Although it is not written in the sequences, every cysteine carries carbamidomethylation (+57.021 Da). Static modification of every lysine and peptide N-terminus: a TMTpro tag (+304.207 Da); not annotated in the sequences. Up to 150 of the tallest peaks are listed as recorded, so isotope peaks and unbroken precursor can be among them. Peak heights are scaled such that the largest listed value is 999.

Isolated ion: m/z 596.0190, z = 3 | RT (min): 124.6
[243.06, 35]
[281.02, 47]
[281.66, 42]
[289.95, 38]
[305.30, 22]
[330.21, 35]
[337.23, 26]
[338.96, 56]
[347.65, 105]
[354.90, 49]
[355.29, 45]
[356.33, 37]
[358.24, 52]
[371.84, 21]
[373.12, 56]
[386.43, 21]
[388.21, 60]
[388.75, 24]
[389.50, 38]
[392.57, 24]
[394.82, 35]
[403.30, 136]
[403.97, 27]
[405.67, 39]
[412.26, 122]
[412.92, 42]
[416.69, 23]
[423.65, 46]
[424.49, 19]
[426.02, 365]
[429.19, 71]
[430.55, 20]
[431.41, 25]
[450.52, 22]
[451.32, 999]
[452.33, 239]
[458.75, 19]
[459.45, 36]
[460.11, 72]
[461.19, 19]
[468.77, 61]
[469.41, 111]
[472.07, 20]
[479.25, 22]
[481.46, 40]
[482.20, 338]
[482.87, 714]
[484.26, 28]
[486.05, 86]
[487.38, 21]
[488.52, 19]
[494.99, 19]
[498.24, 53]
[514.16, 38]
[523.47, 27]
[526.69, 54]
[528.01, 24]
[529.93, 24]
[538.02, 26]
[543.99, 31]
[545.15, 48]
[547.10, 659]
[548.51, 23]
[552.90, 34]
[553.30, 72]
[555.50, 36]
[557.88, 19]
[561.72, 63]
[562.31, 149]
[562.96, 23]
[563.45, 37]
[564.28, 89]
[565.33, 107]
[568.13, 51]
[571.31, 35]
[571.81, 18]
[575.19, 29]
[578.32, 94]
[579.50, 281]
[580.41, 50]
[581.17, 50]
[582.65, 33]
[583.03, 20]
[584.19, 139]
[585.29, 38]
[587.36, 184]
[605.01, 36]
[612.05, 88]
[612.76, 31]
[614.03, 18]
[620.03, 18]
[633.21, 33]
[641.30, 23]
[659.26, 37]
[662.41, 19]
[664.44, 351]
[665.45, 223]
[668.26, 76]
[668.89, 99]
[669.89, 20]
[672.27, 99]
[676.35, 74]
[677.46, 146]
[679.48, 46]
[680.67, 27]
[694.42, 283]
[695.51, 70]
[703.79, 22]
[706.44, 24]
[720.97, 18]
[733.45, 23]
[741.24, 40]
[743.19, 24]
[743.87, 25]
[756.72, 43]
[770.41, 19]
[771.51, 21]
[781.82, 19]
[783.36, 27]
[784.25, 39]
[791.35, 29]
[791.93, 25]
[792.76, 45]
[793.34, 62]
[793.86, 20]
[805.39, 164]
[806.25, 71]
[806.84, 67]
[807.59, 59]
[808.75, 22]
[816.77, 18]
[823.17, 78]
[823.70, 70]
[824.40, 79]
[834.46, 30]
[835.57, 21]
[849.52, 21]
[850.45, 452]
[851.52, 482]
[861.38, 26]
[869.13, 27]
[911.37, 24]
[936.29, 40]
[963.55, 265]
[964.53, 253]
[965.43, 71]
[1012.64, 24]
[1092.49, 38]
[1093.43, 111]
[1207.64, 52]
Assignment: FIVWLEDQK
Probability correct: 99%
Runners-up: none
Formula: C73[13C]14H134N14[15N]4O21 | Monoisotopic mass: 1785.0322 Da | Bonds covered: 7 of 8 | Protein: RNA transcription, translation and transport factor protein (RTRAF, Q9CQE8) | Peptide ends: one end was not made by the enzyme | Order not shown by the fragments: F1-I2
Fragment ions: [(347.65, "y3++"), (403.30, "y4-H2O++"), (412.26, "y4++"), (426.02, "b4++"), (451.32, "y1"), (482.20, "b5++"), (547.10, "b6++"), (565.33, "b2"), (579.50, "y2"), (580.41, "y2 M+1"), (664.44, "b3"), (677.46, "y3-NH3"), (694.42, "y3"), (695.51, "y3 M+1"), (805.39, "y4-H2O"), (806.25, "y4-H2O M+1"), (850.45, "b4"), (963.55, "b5"), (1207.64, "b7")]

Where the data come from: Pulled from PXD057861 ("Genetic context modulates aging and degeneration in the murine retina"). Sample organism: Mus musculus. Sample conditions: material: retina; mixed conditions: nine mouse strains at 4, 12 and 18 months, both sexes, plus pooled carrier channel. The proteins were cleaved with trypsin. The measurements used Orbitrap Eclipse as the mass spectrometer and CID for fragmentation. Fragments were measured at unit resolution, so match them within 0.5 m/z.